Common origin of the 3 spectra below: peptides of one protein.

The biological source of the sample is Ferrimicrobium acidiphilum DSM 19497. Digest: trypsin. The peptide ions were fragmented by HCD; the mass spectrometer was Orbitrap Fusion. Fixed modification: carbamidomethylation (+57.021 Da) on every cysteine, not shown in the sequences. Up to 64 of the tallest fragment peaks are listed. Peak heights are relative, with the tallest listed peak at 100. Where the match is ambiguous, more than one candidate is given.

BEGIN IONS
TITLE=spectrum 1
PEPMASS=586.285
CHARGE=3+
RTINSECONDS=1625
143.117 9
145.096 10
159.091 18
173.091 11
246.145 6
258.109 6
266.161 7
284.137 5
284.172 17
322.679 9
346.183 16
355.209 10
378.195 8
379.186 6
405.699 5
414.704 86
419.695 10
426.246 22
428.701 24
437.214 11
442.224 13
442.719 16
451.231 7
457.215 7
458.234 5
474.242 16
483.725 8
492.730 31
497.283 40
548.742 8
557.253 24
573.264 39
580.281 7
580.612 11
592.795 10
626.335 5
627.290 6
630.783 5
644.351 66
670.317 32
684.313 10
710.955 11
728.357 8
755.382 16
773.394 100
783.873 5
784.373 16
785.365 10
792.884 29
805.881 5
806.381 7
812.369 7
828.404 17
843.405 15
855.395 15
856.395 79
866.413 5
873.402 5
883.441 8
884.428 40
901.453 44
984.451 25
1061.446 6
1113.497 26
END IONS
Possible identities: {"ATQ(deam)RDPWQEFAAAHK": 0.99}
Fragment assignments:
m/z 284.172: y_2
m/z 355.209: y_3
m/z 426.246: y_4
m/z 497.283: y_5
m/z 644.351: y_6
m/z 322.679: y_6^2
m/z 773.394: y_7
m/z 901.453: y_8
m/z 451.231: y_8^2
m/z 592.795: y_10^2
m/z 728.357: y_12^2
m/z 792.884: y_13^2
m/z 843.405: y_14^2
m/z 173.091: b_2
m/z 458.234: b_4
m/z 573.264: b_5
m/z 670.317: b_6
m/z 856.395: b_7
m/z 428.701: b_7^2
m/z 984.451: b_8
m/z 492.730: b_8^2
m/z 1113.497: b_9
m/z 557.253: b_9^2
m/z 630.783: b_10^2
m/z 266.161: y_2-H2O
m/z 755.382: y_7-H2O
m/z 378.195: y_7-H2O^2
m/z 883.441: y_8-H2O
m/z 884.428: y_8-NH3
m/z 442.224: y_8-H2O^2
m/z 442.719: y_8-NH3^2
m/z 783.873: y_13-H2O^2
m/z 784.373: y_13-NH3^2
m/z 419.695: b_7-H2O^2
m/z 483.725: b_8-H2O^2
m/z 548.742: b_9-NH3^2
m/z 145.096: a_2
m/z 828.404: a_7
m/z 580.281: parent-H2O^3
m/z 580.612: parent-NH3^3
m/z 258.109: int(QE)
m/z 284.137: int(PW)
m/z 159.091: immonium W

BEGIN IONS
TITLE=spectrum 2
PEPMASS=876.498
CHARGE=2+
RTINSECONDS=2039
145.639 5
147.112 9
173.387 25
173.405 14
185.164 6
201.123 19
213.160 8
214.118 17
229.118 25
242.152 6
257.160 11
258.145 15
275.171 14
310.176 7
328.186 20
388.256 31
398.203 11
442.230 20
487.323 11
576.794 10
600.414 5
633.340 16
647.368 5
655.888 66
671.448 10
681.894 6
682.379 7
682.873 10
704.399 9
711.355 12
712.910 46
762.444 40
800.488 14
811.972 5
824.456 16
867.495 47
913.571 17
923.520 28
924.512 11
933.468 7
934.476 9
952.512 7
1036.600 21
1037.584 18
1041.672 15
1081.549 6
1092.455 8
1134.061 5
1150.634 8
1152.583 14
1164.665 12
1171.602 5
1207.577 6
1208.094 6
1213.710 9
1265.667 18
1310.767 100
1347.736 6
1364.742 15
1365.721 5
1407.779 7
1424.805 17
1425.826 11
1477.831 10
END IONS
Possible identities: {"EVVNPGDKIEALVLQK": 0.99}
Fragment assignments:
m/z 147.112: y_1
m/z 275.171: y_2
m/z 388.256: y_3
m/z 487.323: y_4
m/z 600.414: y_5
m/z 671.448: y_6
m/z 800.488: y_7
m/z 913.571: y_8
m/z 1041.672: y_9
m/z 1213.710: y_11
m/z 1310.767: y_12
m/z 655.888: y_12^2
m/z 1424.805: y_13
m/z 712.910: y_13^2
m/z 762.444: y_14^2
m/z 811.972: y_15^2
m/z 229.118: b_2
m/z 328.186: b_3
m/z 442.230: b_4
m/z 952.512: b_9
m/z 1081.549: b_10
m/z 1152.583: b_11
m/z 576.794: b_11^2
m/z 1265.667: b_12
m/z 633.340: b_12^2
m/z 1364.742: b_13
m/z 682.873: b_13^2
m/z 1477.831: b_14
m/z 257.160: y_2-H2O
m/z 258.145: y_2-NH3
m/z 647.368: y_12-NH3^2
m/z 1407.779: y_13-NH3
m/z 704.399: y_13-NH3^2
m/z 310.176: b_3-H2O
m/z 1347.736: b_13-NH3
m/z 201.123: a_2
m/z 924.512: a_9
m/z 867.495: parent-H2O^2
m/z 185.164: int(LV-CO)
m/z 213.160: int(LV)
m/z 214.118: int(VN)
m/z 242.152: int(LQ)
m/z 398.203: int(PGDK)

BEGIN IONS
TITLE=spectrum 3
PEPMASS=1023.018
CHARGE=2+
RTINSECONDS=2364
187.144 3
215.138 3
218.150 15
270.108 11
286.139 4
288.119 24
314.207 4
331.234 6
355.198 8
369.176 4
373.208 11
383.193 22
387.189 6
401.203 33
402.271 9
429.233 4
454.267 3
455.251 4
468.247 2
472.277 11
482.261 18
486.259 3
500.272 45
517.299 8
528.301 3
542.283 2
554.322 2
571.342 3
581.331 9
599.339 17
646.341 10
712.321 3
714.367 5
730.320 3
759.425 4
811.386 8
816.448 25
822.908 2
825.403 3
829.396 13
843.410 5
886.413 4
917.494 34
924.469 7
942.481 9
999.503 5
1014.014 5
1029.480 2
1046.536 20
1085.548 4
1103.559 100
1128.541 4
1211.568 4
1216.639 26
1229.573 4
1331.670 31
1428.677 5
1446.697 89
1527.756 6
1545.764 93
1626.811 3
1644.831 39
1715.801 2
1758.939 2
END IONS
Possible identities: {"ADTIVVDDLGETGLEDAIAK": 0.99}
Fragment assignments:
m/z 218.150: y_2
m/z 331.234: y_3
m/z 402.271: y_4
m/z 517.299: y_5
m/z 646.341: y_6
m/z 759.425: y_7
m/z 816.448: y_8
m/z 917.494: y_9
m/z 1046.536: y_10
m/z 1103.559: y_11
m/z 1216.639: y_12
m/z 1331.670: y_13
m/z 1446.697: y_14
m/z 1545.764: y_15
m/z 1644.831: y_16
m/z 288.119: b_3
m/z 401.203: b_4
m/z 500.272: b_5
m/z 599.339: b_6
m/z 714.367: b_7
m/z 829.396: b_8
m/z 942.481: b_9
m/z 999.503: b_10
m/z 1128.541: b_11
m/z 314.207: y_3-NH3
m/z 1085.548: y_11-H2O
m/z 1428.677: y_14-H2O
m/z 1527.756: y_15-H2O
m/z 1626.811: y_16-H2O
m/z 270.108: b_3-H2O
m/z 383.193: b_4-H2O
m/z 482.261: b_5-H2O
m/z 581.331: b_6-H2O
m/z 811.386: b_8-H2O
m/z 924.469: b_9-H2O
m/z 1211.568: b_12-H2O
m/z 373.208: a_4
m/z 472.277: a_5
m/z 571.342: a_6
m/z 1014.014: parent-H2O^2
m/z 187.144: int(TI-CO)
m/z 215.138: int(TI)
m/z 286.139: int(DLG)
m/z 429.233: int(DTIV)

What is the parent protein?
30S ribosomal protein S1 (rpsA, A0A0D8FSJ1).

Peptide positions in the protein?
ADTIVVDDLGETGLEDAIAK (16-35), EVVNPGDKIEALVLQK (85-100), ATQRDPWQEFAAAHK (285-299).

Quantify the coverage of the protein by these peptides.
51 of 414 residues, which is 12%.